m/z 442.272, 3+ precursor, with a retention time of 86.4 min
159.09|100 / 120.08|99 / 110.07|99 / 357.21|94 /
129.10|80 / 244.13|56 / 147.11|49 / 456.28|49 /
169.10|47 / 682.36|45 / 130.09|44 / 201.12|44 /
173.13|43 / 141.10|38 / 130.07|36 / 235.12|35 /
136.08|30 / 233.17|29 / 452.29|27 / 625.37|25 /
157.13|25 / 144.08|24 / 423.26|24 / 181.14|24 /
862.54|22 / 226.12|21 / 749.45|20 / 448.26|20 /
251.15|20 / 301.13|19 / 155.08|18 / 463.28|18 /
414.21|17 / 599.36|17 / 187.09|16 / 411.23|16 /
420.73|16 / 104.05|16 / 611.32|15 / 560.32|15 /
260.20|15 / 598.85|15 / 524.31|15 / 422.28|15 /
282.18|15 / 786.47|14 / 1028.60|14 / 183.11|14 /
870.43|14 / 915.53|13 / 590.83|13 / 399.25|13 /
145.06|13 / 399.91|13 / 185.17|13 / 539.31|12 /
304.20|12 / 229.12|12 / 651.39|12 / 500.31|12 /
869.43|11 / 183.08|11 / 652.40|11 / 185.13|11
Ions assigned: 147.11 = y_1 +K; 260.20 = y_2 +L; 423.26 = y_3 +Y; 560.32 = y_4 +H; 786.47 = y_6 +LL; 915.53 = y_7 +E; 1028.60 = y_8 +L; 598.85 = y_10++ +PA; 539.31 = b_5; 652.40 = b_6 +L; 129.10 = y_1-H2O; 130.09 = y_1-NH3; 524.31 = b_9-H2O++; 282.18 = internal-PAL; 414.21 = internal-LHY; 110.07 = Imm-H; 136.08 = Imm-Y; 599.36 = y_10++ isotope
Assignment: KPALELLHYLK 0.99
Modifications: none; Chemical formula: C64H105N15O15; Calculated monoisotopic mass: 1323.7915 Da; Intensity explained: 28%; Protein match: Small ribosomal subunit protein mS29 (DAP3, P51398); Organism: Homo sapiens; Observed mass: 1323.794 Da; Residues whose order the peaks leave open: P2-A3

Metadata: The sample under study is from Homo sapiens. Recorded for this sample: strain: SNU-1; material: cells; health: stomach cancer; fraction: fraction 7. The proteins had been digested by trypsin. Instrument and fragmentation method: Q Exactive, HCD.